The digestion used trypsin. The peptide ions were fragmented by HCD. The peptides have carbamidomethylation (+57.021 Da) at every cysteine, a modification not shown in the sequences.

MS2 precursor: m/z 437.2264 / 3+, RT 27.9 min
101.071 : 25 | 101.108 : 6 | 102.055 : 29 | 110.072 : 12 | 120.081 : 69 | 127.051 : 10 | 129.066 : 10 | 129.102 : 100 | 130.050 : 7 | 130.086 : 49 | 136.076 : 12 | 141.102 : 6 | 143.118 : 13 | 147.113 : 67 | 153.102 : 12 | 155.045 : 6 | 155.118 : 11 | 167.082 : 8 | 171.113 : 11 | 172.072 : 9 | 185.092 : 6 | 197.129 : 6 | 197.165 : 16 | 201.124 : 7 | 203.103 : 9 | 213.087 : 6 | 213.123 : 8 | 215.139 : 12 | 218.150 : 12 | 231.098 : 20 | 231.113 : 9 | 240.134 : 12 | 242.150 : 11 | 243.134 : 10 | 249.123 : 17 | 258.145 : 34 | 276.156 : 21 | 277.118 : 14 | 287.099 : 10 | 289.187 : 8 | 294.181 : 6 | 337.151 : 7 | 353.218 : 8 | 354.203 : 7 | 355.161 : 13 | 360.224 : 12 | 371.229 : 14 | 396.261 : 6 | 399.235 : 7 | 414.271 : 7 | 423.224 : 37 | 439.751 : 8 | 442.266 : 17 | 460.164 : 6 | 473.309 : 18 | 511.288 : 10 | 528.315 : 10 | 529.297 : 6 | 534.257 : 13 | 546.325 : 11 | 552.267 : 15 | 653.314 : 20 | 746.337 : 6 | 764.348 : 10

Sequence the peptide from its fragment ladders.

Given a precursor m/z of 437.2264 and a charge of 3+, the neutral mass equals 1308.657 Da.

Here is the y series, read from the C-terminus and starting from water plus a proton (19.018):
y1 147.113: +128.095 = K
y2 276.156: +129.043 = E
y3 423.224: +147.068 = F
y4 552.267: +129.043 = E
y5 653.314: +101.047 = T
Beyond the last y ion, up to the whole peptide (MH+): 656.35 = a gap (residues unknown)

Start at 1.007 (a proton) and follow the b series from the N-terminus:
b ion 371.229: +370.222 = a gap (residues unknown)
b ion 442.266: +71.037 = A
b ion 529.297: +87.031 = S

From b 529.297, y 653.314 and the neutral mass: 128.06 = Q

These steps get as far as <gap 370.222>ASQTEFEK, leaving the gaps open.

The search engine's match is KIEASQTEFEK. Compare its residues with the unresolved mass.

- KIE: calculated 370.222, observed 370.222
Whole peptide: calculated 1308.656 Da, measured 1308.657.

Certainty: secure, 99%
Interpreted peaks:
- 101.07: Imm-Q
- 101.11: a1+
- 102.06: Imm-E
- 120.08: Imm-F
- 129.10: y1-H2O+
- 130.09: y1-NH3+
- 147.11: y1+
- 203.10: int TE-CO
- 213.09: int TE-H2O
- 213.12: b4-NH3++
- 215.14: int IE-CO
- 231.10: int TE
- 243.13: int IE
- 249.12: int EF-CO
- 258.15: y2-H2O+
- 276.16: y2+
- 277.12: int EF
- 353.22: b3-H2O+
- 354.20: b3-NH3+
- 371.23: b3+
- 414.27: a4+
- 423.22: y3+
- 442.27: b4+
- 511.29: b5-H2O+
- 529.30: b5+
- 534.26: y4-H2O+
- 552.27: y4+
- 653.31: y5+
- 764.35: y6-NH3+
Probably mixed in: GNDIIAAAK (2+, m/z 436.75): b2+ 172.07, y2+ 218.15, b3+ 287.10, y3+ 289.19, y4+ 360.22, y5+ 473.31